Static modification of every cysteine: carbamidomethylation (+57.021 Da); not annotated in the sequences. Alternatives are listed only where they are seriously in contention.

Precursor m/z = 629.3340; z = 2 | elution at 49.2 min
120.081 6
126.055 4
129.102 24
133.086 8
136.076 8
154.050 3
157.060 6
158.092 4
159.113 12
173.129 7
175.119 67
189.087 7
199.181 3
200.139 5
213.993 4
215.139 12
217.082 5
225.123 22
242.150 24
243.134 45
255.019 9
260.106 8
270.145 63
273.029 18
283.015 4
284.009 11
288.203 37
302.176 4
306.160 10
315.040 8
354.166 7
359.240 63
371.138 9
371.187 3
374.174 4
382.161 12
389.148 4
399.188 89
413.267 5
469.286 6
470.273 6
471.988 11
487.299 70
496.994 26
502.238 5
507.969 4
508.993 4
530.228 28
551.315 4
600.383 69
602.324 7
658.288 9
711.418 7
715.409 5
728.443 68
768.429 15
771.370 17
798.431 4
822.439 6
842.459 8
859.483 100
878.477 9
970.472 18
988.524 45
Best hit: [Acetyl]-NIEMQLQAIR
ID confidence: 0.99
Elemental formula: C53H92N16O17S
Precursor mass error: -1.0 ppm
Backbone bonds with an ion: 9 of 9
From protein: Cilia- and flagella-associated protein 36 (CFAP36, Q96G28)
Position in protein: 117-126
Taxon: Homo sapiens
Neutral mass: 1256.653 Da
Order taken from the database: none
Interpreted peaks: 175.119 y1 | 288.203 y2 | 359.240 y3 | 487.299 y4 | 600.383 y5 | 728.443 y6 | 859.483 y7 | 988.524 y8 | 157.060 b1 | 270.145 b2 | 399.188 b3 | 530.228 b4 | 658.288 b5 | 771.370 b6 | 970.472 b8 | 158.092 y1-NH3 | 469.286 y4-H2O | 470.273 y4-NH3 | 711.418 y6-NH3 | 842.459 y7-NH3 | 382.161 b3-NH3 | 242.150 a2 | 215.139 int(IE-CO) | 225.123 int(IE-H2O) | 243.134 int(IE) | 260.106 int(MQ) | 371.138 int(EMQ-H2O) | 374.174 int(IEM) | 389.148 int(EMQ)

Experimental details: The analysed material came from Homo sapiens. Enzyme: trypsin. Peptide fragmentation: HCD.